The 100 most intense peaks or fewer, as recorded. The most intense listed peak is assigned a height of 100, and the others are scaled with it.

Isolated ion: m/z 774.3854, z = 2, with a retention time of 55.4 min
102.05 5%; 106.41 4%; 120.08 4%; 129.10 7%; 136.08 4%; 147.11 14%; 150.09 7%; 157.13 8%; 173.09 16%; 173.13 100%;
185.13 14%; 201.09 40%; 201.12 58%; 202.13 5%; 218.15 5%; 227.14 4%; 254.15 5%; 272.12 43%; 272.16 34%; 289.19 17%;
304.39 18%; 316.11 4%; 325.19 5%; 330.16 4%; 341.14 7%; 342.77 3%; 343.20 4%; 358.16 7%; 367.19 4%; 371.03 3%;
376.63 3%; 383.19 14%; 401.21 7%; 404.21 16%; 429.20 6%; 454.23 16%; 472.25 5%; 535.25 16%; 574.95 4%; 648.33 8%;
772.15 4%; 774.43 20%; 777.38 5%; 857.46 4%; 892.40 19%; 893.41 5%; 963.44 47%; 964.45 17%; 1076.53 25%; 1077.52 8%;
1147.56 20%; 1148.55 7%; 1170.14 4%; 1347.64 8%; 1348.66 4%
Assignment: SIAEALADEIMN[Deamidated]AAK
Match probability: 99%
Molecular formula: C65H110N16O25S; Intensity explained: 82%; Backbone bonds with an ion: 13 of 14; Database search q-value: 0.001; Measured neutral mass: 1546.756 Da
Fragment assignments: a2 = 173.13 | b2 = 201.12 | y9 = 963.44 | int. AEA = 272.12 | int. AE = 201.09 | b3 = 272.16 | y10 = 1076.53 | y11 = 1147.56 | y8 = 892.40 | y3 = 289.19 | y9 iso1 = 964.45 | b5-18 = 454.23 | y5 = 535.25 | int. AE-28 = 173.09 | y4 = 404.21 | b4-18 = 383.19 | y1 = 147.11 | int. IA = 185.13 | y6 = 648.33 | int. IA-28 = 157.13 | y13 = 1347.64 | y1-18 = 129.10 | b4 = 401.21 | int. DEI = 358.16 | int. LADE = 429.20 | b3-18 = 254.15 | y8 iso1 = 893.41 | y2 = 218.15 | y7 = 777.38 | b2 iso1 = 202.13 | Imm-E = 102.05 | int. ADE = 316.11

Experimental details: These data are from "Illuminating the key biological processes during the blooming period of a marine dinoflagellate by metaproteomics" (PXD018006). Taxonomy: Prorocentrum donghaiense. Proteins were subjected to digestion with trypsin. Note that the data were acquired on Q Exactive HF with HCD fragmentation.